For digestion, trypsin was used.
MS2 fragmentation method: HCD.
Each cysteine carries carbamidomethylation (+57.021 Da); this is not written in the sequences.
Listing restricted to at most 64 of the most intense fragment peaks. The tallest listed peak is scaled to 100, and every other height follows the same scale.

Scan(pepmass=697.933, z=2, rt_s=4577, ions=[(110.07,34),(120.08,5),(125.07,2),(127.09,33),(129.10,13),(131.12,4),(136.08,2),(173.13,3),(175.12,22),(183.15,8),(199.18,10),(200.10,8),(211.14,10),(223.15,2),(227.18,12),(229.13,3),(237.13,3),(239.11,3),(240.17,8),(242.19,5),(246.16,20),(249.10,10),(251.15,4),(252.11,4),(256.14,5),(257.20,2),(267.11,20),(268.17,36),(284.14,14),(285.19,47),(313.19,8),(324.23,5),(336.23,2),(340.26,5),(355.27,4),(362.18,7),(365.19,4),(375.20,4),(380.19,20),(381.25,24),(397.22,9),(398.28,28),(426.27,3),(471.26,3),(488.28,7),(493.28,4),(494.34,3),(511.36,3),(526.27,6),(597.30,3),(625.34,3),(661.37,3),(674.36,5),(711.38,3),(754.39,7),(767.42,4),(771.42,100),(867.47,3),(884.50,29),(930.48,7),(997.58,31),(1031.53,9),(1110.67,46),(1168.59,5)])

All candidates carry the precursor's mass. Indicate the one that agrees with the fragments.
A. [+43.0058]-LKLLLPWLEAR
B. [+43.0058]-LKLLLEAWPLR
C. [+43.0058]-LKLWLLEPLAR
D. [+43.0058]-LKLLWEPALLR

Candidate A.

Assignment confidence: 98%
Labelled peaks:
129.10 → a1
175.12 → y1
183.15 → internal LP-CO
199.18 → internal LL-CO
211.14 → internal LP
227.18 → internal LL
229.13 → y2-NH3
242.19 → internal KL
246.16 → y2
256.14 → internal PW-CO
257.20 → a2
268.17 → b2-NH3
284.14 → internal PW
285.19 → b2
324.23 → internal LLP
340.26 → internal LLL
355.27 → internal KLL
375.20 → y3
381.25 → b3-NH3
397.22 → internal LPW
398.28 → b3
471.26 → y4-NH3
488.28 → y4
494.34 → b4-NH3
511.36 → b4
526.27 → internal PWLE
597.30 → internal PWLEA
674.36 → y5
754.39 → y6-NH3
771.42 → y6
867.47 → y7-NH3
884.50 → y7
997.58 → y8
1110.67 → y9